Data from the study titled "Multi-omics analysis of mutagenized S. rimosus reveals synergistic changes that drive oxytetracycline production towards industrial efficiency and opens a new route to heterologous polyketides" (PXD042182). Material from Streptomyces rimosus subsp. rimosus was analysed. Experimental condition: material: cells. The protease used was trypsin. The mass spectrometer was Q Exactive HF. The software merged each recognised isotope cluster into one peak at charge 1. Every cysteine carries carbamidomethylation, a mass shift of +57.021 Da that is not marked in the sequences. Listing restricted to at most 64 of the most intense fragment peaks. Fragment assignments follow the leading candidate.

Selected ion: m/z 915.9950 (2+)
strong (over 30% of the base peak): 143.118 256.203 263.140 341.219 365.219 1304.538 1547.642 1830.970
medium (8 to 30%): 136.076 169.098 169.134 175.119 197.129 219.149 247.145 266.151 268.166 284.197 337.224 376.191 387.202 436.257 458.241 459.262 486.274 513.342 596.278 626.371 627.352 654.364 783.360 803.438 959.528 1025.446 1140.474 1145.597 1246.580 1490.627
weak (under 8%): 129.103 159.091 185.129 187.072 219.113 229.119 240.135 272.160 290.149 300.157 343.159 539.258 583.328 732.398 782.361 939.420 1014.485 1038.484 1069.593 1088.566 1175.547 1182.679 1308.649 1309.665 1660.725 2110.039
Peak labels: {"y5": 513.342, "y10": 1069.593, "y11": 1182.679, "b2": 187.072, "b3": 300.157, "y1-H2O": 129.103, "y11-NH3^2+": 583.328, "a3": 272.160, "Y immonium": 136.076}
Putative IDs:
  EGIYSVIDLQAEPAVVK	tentative, 55%
  VPQQPSPHRAIFEPAR as its M+1 isotope	doubtful, 10%
The evidence is split between these peptides.